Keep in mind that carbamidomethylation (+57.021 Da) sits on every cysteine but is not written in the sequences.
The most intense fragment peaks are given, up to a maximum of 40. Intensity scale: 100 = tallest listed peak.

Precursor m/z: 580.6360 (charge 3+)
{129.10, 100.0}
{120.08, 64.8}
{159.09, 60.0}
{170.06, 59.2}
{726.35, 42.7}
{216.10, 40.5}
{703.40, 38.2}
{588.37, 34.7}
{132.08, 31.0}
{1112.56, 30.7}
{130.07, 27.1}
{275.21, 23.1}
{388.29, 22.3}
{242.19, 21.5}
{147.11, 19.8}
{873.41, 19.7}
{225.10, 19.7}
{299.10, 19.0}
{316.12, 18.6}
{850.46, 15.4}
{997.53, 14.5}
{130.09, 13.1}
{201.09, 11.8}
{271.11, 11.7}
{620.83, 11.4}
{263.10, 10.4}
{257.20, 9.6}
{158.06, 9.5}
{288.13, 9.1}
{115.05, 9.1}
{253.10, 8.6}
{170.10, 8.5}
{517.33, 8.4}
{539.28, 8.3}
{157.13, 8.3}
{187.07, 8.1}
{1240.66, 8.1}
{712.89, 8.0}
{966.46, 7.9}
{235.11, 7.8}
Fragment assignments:
  147.11 y1
  275.21 y2
  388.29 y3
  517.33 y4
  588.37 y5
  703.40 y6
  850.46 y7
  997.53 y8
  1112.56 y9
  1240.66 y10
  620.83 y10 2+
  712.89 y12 2+
  129.10 y1-H2O
  130.09 y1-NH3
  257.20 y2-H2O
  726.35 b6-NH3
  873.41 b7-NH3
  288.13 a2
  187.07 internal-DA
  201.09 internal-EA
  235.11 internal-DF-CO
  242.19 internal-IK
  263.10 internal-DF
  316.12 internal-DAE
  120.08 imm. F
  159.09 imm. W
Ranking:
#1 WEAIKDFFDAEIKK - near certain, 99%
Modified residues: none | Bonds covered: 11 of 13 | Precursor neutral mass: 1738.886 Da | Order taken from the database: W1-E2, A3-I4

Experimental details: Material from Homo sapiens was analysed. The technique used to fragment the peptides was HCD.